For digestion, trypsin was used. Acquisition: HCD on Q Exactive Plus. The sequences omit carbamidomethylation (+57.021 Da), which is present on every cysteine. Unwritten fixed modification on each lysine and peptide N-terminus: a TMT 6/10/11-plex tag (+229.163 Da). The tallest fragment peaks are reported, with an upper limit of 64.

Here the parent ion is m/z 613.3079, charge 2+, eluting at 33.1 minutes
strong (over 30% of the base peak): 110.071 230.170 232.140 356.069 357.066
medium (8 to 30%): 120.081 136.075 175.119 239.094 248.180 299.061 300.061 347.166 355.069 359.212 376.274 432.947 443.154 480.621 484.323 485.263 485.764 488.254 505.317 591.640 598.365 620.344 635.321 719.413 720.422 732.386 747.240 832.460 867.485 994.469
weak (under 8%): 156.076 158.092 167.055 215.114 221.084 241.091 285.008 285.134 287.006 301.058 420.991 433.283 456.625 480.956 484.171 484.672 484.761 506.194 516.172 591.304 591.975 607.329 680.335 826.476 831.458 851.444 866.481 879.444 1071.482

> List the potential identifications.
EEFPFN(deam)GR, confident, 99%

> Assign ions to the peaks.
175.119 (y1 +R) | 232.140 (y2 +G) | 347.166 (y3 +N(deam)) | 359.212 (b1 +E) | 488.254 (b2 +E) | 635.321 (b3 +F) | 879.444 (b5 +PF) | 994.469 (b6 +N(deam)) | 158.092 (y1-NH3) | 215.114 (y2-NH3) | 607.329 (a3) | 851.444 (a5) | 120.081 (immonium F) | 230.170 (tag ion)